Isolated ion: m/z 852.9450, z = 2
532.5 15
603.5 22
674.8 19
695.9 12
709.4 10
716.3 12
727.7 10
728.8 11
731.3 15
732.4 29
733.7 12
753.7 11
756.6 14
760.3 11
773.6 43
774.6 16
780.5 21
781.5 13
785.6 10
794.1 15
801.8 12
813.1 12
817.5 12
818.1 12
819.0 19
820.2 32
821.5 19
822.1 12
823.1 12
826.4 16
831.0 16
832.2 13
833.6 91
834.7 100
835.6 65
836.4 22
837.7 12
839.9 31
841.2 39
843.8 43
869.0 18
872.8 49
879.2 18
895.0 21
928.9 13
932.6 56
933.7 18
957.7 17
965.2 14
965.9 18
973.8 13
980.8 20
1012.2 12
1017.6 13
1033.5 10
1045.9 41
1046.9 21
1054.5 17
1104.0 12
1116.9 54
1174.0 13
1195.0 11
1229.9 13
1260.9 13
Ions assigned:
833.6,y8
932.6,y9
1116.9,y11
872.8,b8
773.6,b7
843.8,parent-H2O++
1045.9,y10
732.4,y7
603.5,y6
1046.9,y10 isotope
933.7,y9 isotope
774.6,b7 isotope
532.5,y5
973.8,b9
1229.9,y12
1260.9,b12
Match: AGW[Dioxidation]ELALVTEASNLAK (80%)

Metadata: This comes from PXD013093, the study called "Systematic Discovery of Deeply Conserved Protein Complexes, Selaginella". Origin (species): Selaginella moellendorffii. Sample details: run type: fraction series; material: green tissue; extract: native protein extract, size exclusion chromatography; fraction: SEC fraction 03. For digestion, trypsin was used. Acquired on Orbitrap Fusion Lumos. Fragments were measured at unit resolution, so match them within 0.5 m/z.